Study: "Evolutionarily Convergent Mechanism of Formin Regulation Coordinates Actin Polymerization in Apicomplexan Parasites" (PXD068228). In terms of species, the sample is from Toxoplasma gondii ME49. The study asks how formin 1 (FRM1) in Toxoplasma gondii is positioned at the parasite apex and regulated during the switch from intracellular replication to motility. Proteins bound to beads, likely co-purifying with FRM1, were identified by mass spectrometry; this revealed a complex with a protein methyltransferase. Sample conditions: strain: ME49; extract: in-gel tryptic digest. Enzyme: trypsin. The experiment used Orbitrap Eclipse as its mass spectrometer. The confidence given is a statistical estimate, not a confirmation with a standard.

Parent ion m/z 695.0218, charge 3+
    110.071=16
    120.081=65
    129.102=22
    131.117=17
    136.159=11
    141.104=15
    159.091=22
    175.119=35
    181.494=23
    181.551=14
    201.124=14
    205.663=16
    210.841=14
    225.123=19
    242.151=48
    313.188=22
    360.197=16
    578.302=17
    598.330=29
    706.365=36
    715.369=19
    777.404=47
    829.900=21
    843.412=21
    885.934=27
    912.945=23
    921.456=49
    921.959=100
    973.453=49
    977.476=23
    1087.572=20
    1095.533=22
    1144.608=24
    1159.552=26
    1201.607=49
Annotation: 110.07: imm H, 120.08: imm F, 175.12: y1, 225.12: b2-NH3, 242.15: b2, 313.19: b3, 360.20: y3, 578.30: y5, 706.37: y6, 777.40: y7, 885.93: y17++, 912.95: y18-NH3++, 921.46: y18++, 921.96: y18++ M+1, 1087.57: y10, 1201.61: y12
Putative peptide: IQALFDGHGGPNVAQFAANR [99%]
Elemental formula: C92H139N29O27
Monoisotopic mass: 2082.0395 Da
Precursor mass error: +1.9 ppm
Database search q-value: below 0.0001
Taxon: Toxoplasma gondii
Observed mass: 2082.044 Da
Order not shown by the fragments: I1-Q2, L4-H8, P11-V13, F16-A17, A18-N19